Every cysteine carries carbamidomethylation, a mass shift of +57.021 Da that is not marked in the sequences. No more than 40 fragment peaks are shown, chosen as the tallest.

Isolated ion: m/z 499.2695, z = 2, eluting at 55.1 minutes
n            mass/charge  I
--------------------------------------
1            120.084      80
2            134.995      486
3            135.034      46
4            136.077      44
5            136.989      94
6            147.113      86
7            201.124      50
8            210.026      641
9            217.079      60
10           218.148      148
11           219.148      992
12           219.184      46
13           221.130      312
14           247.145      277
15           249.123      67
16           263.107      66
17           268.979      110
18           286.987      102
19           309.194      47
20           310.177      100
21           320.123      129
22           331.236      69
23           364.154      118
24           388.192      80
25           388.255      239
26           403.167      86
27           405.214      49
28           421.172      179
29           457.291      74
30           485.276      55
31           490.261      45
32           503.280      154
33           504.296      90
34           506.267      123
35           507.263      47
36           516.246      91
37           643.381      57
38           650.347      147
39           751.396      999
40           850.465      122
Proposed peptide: FVTFDGIAK 99%
PTMs: none
Elemental formula: C48H72N10O13
Explained intensity: 60%
Cleavages seen: 8 of 8
Taxon: Chlamydomonas reinhardtii
Annotated peaks:
- y1, 147.11
- y2-17, 201.12
- y2, 218.15
- a2, 219.15
- int(TF-28), 221.13
- b2, 247.15
- int(TF), 249.12
- int(FDG), 320.12
- y3, 331.24
- y4, 388.26
- int(TFDG), 421.17
- y5-18, 485.28
- p-18^2, 490.26
- y5, 503.28
- y6, 650.35
- y7, 751.40
- y8, 850.47

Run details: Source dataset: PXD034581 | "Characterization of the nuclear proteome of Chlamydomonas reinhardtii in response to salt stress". The biological source of the sample is Chlamydomonas reinhardtii. Conditions of this sample: strain: CC-503 cw92 mt+; material: cells; extract: nuclear proteins; medium: TAP medium; time: 24 h. Digestion protease: trypsin. Measurements were performed with maXis as the instrument.